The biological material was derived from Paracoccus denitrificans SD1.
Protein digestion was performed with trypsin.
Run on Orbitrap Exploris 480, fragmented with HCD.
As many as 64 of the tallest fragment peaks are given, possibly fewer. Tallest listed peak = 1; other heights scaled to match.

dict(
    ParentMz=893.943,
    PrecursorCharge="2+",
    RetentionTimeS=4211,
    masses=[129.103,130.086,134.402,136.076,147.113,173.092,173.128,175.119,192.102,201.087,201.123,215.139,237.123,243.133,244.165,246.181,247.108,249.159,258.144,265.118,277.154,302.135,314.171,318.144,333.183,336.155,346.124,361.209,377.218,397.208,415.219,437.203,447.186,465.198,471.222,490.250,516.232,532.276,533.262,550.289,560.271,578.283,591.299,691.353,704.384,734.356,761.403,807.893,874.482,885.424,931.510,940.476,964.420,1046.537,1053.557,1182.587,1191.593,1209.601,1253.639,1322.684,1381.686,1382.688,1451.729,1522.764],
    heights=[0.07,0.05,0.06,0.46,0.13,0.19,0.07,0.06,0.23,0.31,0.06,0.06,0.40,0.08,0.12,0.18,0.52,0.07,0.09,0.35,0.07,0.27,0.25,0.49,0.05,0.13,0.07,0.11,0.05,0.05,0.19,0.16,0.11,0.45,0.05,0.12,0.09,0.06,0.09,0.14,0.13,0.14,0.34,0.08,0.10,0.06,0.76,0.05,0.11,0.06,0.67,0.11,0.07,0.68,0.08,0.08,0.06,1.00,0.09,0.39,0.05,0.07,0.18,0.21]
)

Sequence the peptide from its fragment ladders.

In neutral form, the 2+ precursor at m/z 893.943 has a mass of 1785.871 Da.

y series, read from the C-terminus, beginning at water plus a proton (19.018):
y1 147.113: +128.095 = K
y2 246.181: +99.068 = V
y3 361.209: +115.028 = D
y4 490.250: +129.041 = E
y5 591.299: +101.049 = T
y6 704.384: +113.085 = L/I
y7 761.403: +57.019 = G
y8 874.482: +113.079 = L/I
y9 931.510: +57.028 = G
y10 1046.537: +115.027 = D
y11 1209.601: +163.064 = Y
y12 1322.684: +113.083 = L/I
y13 1451.729: +129.045 = E
y14 1522.764: +71.035 = A
What is left from the last y ion to MH+: 264.11 = a gap (could be T + Y, in either order)

Take a proton (1.007) as the start and read the b series from the N-terminus:
b2 265.118: +264.111 = a gap (could be T + Y, in either order)
b3 336.155: +71.037 = A
b4 465.198: +129.043 = E
b5 578.283: +113.085 = L/I

Partial sequence: (264.111 Da)AELYDGLGLTEDVK. L stands for leucine or isoleucine, which have the same mass.

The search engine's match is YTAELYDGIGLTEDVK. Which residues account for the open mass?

- YT: calculated 264.111, observed 264.111
Total: 1785.867 Da calculated, 1785.871 Da from the precursor.

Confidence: almost certain, 99%
Assignments: y1-H2O 129.103 | y1-NH3 130.086 | imm(Y) 136.076 | y1 147.113 | internal TA 173.092 | internal AE 201.087 | internal LT 215.139 | a2 237.123 | internal EL 243.133 | y2 246.181 | b2-H2O 247.108 | internal LY-CO 249.159 | b2 265.118 | internal LY 277.154 | internal TAE 302.135 | internal AEL 314.171 | b3-H2O 318.144 | b3 336.155 | internal TED 346.124 | y3 361.209 | internal TAEL 415.219 | a4 437.203 | b4-H2O 447.186 | b4 465.198 | y4 490.250 | a5 550.289 | b5-H2O 560.271 | b5 578.283 | y5 591.299 | y6 704.384 | y7 761.403 | y8 874.482 | prec-NH3++ 885.424 | y9 931.510 | y10 1046.537 | y11-H2O 1191.593 | y11 1209.601 | y12 1322.684 | y13 1451.729 | y14 1522.764